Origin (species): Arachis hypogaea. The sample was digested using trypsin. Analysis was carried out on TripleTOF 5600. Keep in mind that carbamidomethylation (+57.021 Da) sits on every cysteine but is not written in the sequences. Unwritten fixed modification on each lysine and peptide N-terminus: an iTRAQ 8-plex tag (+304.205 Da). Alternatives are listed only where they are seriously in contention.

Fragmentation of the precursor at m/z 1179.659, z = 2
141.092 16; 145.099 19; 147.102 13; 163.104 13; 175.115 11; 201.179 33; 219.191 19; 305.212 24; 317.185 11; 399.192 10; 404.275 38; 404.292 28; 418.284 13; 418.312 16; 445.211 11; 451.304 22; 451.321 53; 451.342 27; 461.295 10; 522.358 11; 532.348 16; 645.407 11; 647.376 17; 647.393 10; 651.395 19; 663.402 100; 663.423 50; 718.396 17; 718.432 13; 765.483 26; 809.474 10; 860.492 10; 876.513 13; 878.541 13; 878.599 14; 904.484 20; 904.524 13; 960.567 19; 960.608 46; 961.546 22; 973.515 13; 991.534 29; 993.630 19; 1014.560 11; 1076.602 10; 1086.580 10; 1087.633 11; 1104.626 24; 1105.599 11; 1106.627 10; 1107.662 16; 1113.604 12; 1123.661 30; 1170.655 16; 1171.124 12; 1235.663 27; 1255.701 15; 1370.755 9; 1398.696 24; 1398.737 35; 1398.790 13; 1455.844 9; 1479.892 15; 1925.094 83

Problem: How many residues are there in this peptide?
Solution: Residue count: 16.

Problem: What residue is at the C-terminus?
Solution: Lysine (K).

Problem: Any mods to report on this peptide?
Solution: Nope.

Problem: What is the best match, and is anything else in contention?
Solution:
1) VGADAWSLMYPSIPDK: firm, 99%

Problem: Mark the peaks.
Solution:
- 451.321: y1
- 663.402: y3
- 960.567: y6
- 404.275: b1
- 461.295: b2
- 532.348: b3
- 647.376: b4
- 718.396: b5
- 904.484: b6
- 991.534: b7
- 1235.663: b9
- 1398.696: b10
- 1105.599: y7-H2O
- 973.515: b7-H2O
- 1086.580: b8-H2O
- 1171.124: parent-NH3++
- 305.212: whole tag

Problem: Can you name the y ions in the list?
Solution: y1, y3 and y6.

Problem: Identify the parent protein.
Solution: PARP-type domain-containing protein (Ahy_B03g066296, A0A445A3N7), residues 252 to 267 (not unique: other genes encoding it, 1).

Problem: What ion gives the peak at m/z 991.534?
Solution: The peak at m/z 991.534 is assigned to b7, which represents the first 7 residues (VGADAWS), charge 1+.

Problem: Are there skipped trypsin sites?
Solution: Count: 0.